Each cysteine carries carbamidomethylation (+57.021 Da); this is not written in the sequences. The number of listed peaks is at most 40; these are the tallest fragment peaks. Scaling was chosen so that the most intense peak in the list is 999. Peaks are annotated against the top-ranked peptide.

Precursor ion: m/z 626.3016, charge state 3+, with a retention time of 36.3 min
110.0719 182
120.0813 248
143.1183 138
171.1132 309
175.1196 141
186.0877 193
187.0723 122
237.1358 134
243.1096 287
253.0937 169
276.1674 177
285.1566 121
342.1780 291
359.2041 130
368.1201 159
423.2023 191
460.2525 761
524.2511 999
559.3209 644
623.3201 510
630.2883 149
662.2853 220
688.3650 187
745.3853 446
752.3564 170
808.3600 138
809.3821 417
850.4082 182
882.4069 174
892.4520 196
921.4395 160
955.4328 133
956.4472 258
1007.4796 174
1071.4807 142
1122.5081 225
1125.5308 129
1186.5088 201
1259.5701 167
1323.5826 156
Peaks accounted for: 175.1196 y1, 276.1674 y2, 423.2023 y3, 524.2511 y4, 623.3201 y5, 752.3564 y6, 809.3821 y7, 956.4472 y8, 1071.4807 y9, 1186.5088 y10, 662.2853 y11(2+), 882.4069 y16(2+), 171.1132 b2, 921.4395 b9, 1125.5308 b11, 359.2041 y3-CH4SO, 460.2525 y4-CH4SO, 559.3209 y5-CH4SO, 688.3650 y6-CH4SO, 745.3853 y7-CH4SO, 892.4520 y8-CH4SO, 1007.4796 y9-CH4SO, 1122.5081 y10-CH4SO, 1259.5701 y11-CH4SO, 630.2883 y11-CH4SO(2+), 850.4082 y16-CH4SO(2+), 143.1183 a2, 186.0877 internal-GQ, 187.0723 internal-GE, 237.1358 internal-VH, 243.1096 internal-GGQ, 253.0937 internal-HD, 285.1566 internal-GQV, 342.1780 internal-GGQV, 368.1201 internal-HDD, 110.0719 H immonium, 120.0813 F immonium
Candidates, best first: {"LGGQVVHDDFGEVTM[+15.9949]TR": "99%"}
Modified residues: oxidation on M15; Calculated monoisotopic mass: 1875.8785 Da; Protein match: Putative HERC2-like protein 3 (HERC2P3, Q9BVR0); Protein positions: 932-948; Species: Homo sapiens; Precursor neutral mass: 1875.883 Da

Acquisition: Source organism: Homo sapiens. The fragmentation method was HCD.